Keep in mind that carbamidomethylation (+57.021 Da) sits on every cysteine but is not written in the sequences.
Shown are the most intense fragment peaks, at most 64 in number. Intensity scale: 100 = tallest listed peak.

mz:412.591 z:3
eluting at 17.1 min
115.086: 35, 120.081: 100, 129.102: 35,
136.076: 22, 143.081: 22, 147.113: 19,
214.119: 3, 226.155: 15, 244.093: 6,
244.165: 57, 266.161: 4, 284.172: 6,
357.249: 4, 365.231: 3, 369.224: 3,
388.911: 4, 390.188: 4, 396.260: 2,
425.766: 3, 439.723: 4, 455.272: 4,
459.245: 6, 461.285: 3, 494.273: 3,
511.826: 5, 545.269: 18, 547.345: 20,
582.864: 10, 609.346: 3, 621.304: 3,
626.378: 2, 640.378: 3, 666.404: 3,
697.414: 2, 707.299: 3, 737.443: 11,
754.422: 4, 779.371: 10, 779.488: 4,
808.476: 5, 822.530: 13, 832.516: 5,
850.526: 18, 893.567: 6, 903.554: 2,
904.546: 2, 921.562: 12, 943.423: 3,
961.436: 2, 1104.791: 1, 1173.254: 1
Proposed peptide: AAALRNPGKIPK [0.99]
PTMs: none
Calculated mass: 1234.7510 Da
Bond coverage: 6 of 11
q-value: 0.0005
Organism: Homo sapiens
Precursor neutral mass: 1234.751 Da
Residues whose order the peaks leave open: L4-K9
Ion assignments:
* 115.086 = a2
* 129.102 = y1-H2O
* 143.081 = b2
* 147.113 = y1
* 214.119 = b3
* 226.155 = y2-H2O
* 244.165 = y2
* 357.249 = y3
* 365.231 = y10^3+
* 388.911 = y11^3+
* 396.260 = internal-PGKI
* 455.272 = internal-ALRN
* 511.826 = y9^2+
* 547.345 = y10^2+
* 582.864 = y11^2+

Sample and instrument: Sampled organism(s): Homo sapiens. The study asks how cells balance plasma membrane budding and late endosome fusion in extracellular vesicle release, following up a CRISPRa screen that identified MARCKSL1 as a regulator of CD63 surface display. These runs are gel bands from TurboID proximity biotinylation pull-downs used to find MARCKSL1 interaction partners in human cells. Cleavage enzyme: trypsin. Peptide fragmentation: HCD.